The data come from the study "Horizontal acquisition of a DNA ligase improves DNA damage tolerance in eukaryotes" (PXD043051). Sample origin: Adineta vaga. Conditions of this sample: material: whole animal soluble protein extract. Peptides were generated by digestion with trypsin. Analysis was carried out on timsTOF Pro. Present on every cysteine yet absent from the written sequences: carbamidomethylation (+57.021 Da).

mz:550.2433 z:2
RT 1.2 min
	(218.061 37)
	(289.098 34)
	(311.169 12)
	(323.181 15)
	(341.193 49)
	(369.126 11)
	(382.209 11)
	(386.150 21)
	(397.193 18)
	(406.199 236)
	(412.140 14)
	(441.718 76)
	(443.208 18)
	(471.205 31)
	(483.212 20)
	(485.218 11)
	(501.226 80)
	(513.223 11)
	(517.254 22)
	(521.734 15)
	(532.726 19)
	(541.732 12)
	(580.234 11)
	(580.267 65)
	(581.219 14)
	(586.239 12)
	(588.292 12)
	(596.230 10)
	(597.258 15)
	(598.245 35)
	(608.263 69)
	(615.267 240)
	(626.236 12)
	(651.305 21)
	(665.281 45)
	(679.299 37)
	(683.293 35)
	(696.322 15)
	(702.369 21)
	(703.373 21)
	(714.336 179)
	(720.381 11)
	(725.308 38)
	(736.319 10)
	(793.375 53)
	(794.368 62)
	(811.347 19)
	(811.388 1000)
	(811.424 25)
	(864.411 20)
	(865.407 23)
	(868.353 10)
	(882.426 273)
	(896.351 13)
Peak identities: 341.193 is y3 +HGK, 501.226 is y4 +C, 615.267 is y5 +N, 714.336 is y6 +V, 811.388 is y7 +P, 406.199 is y7++, 882.426 is y8 +A, 441.718 is y8++, 521.734 is y9++ +C, 218.061 is b2 +GC, 289.098 is b3 +A, 386.150 is b4 +P, 485.218 is b5 +V, 896.351 is b8 +NCH, 323.181 is y3-H2O, 483.212 is y4-H2O, 598.245 is y5-NH3, 794.368 is y7-NH3, 865.407 is y8-NH3, 513.223 is y9-NH3++, 868.353 is a8, 541.732 is parent-NH3++, 311.169 is int. PVN, 382.209 is int. APVN, 412.140 is int. NCH, 471.205 is int. PVNC, 608.263 is int. PVNCH, 665.281 is int. PVNCHG
First choice: GCAPVNCHGK
Confidence: 0.99
Mods: only the fixed ones | Formula: C43H70N16O14S2 | Source protein: BPTI/Kunitz inhibitor domain-containing protein (XAT740_LOCUS43461, A0A815XL34) | Position in protein: 33-42 | Measured neutral mass: 1098.472 Da